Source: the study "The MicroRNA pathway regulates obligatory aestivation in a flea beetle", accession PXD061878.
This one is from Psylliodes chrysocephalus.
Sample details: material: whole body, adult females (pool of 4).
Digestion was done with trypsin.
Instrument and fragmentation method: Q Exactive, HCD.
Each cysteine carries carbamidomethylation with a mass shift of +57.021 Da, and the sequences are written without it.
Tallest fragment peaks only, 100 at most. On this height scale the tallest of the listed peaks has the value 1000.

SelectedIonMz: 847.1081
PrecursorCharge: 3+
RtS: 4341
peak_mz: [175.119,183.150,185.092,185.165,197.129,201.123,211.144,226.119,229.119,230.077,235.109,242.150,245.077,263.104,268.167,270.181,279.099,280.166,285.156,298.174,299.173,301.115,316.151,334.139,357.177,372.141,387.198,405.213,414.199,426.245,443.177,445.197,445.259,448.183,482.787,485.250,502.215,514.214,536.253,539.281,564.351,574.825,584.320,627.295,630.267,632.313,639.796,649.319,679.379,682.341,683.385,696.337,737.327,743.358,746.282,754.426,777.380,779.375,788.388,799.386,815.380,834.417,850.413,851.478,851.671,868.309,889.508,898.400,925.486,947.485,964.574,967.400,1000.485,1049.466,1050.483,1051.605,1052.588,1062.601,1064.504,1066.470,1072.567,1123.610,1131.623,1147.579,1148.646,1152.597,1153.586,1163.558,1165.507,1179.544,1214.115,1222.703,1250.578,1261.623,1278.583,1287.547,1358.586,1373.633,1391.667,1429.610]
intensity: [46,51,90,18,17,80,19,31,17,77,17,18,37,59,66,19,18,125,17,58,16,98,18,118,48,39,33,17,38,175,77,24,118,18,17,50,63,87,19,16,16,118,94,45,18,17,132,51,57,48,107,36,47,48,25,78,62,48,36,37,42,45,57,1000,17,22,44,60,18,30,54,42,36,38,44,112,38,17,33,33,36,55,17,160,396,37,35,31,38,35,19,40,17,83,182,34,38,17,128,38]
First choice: ISDEGIQKEYDLPSLPAVVFYR
Certainty: very high, 99%
Modifications: none
Elemental formula: C117H179N27O36
Precursor error: +0.7 ppm
Cleavages seen: 17 of 21
Source protein: Thioredoxin domain-containing protein (PSYICH_LOCUS13822, A0A9P0DBS1)
Order taken from the database: I1-S2, I6-Q7, K8-E9, F20-Y21
Fragment assignments:
175.119 → y1
183.150 → internal LP-28
185.092 → internal PS
201.123 → b2
211.144 → internal LP
229.119 → internal DL
242.150 → internal IQ
245.077 → internal DE
268.167 → internal PAV
270.181 → internal AVV
279.099 → internal YD
280.166 → internal LPS-18
298.174 → internal LPS
299.173 → internal GIQ
316.151 → b3
426.245 → y7(2+)
445.197 → b4
482.787 → y8(2+)
485.250 → y3
502.215 → b5
574.825 → y10(2+)
584.320 → y4
639.796 → b11(2+)
683.385 → y5
696.337 → b12(2+)
743.358 → b7
754.426 → y6
779.375 → b14-18(2+)
788.388 → b14(2+)
851.478 → y7
964.574 → y8
1000.485 → b9
1051.605 → y9
1131.623 → y10-17
1148.646 → y10
1163.558 → b10
1278.583 → b11
1391.667 → b12
Looks chimeric with: DGGAILSAVQSLAACTQPEDSHWK [z=3] - b3 230.077, b4 301.115, b5 414.199, y7 898.400, y10 1287.547, y11 1358.586, y12 1429.610